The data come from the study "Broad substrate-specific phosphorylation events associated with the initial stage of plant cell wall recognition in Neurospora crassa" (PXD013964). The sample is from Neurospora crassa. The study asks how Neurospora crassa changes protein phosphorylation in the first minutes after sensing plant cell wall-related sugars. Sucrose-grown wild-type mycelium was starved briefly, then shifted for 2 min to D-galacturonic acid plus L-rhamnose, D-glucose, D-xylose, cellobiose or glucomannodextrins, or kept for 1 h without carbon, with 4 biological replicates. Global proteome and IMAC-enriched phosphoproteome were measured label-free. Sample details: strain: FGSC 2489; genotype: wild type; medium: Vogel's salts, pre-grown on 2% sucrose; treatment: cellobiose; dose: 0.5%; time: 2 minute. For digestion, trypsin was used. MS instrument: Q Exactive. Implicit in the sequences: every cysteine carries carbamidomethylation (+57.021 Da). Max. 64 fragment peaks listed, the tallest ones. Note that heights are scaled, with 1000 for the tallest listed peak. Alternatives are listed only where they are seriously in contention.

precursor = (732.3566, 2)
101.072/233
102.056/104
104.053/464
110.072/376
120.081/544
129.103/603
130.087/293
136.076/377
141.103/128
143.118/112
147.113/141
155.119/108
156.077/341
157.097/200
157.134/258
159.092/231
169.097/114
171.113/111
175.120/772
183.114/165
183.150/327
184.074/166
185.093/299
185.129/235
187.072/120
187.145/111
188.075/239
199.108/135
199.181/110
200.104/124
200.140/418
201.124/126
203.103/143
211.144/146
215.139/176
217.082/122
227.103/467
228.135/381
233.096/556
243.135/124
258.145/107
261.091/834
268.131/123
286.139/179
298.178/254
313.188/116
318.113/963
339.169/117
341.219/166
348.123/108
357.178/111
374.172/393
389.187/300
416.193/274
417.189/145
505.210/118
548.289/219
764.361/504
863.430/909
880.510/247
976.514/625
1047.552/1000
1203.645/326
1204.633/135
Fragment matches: y1 at 175.12; y4 at 548.29; y6 at 764.36; y7 at 863.43; y8 at 976.51; y9 at 1047.55; y11 at 1203.65; b2 at 261.09; b3 at 318.11; y6-NH3++ at 374.17; a2 at 233.10; GV-CO internal at 129.10; VA-CO internal at 143.12; GV internal at 157.10; AI-CO internal at 157.13; VA internal at 171.11; AI internal at 185.13; EG internal at 187.07; IE-CO internal at 215.14; SE internal at 217.08; GVA internal at 228.14; IE internal at 243.14; EGV-H2O internal at 268.13; EGV internal at 286.14; GVAI internal at 341.22; SEM internal at 348.12; EGVA internal at 357.18; immonium E at 102.06; immonium M at 104.05
First choice: MEGVAIVSEMIER
ID confidence: highly likely
Modifications: none
Theoretical neutral mass: 1462.7160 Da
Explained intensity: 58%
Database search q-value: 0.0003
Taxon: Neurospora crassa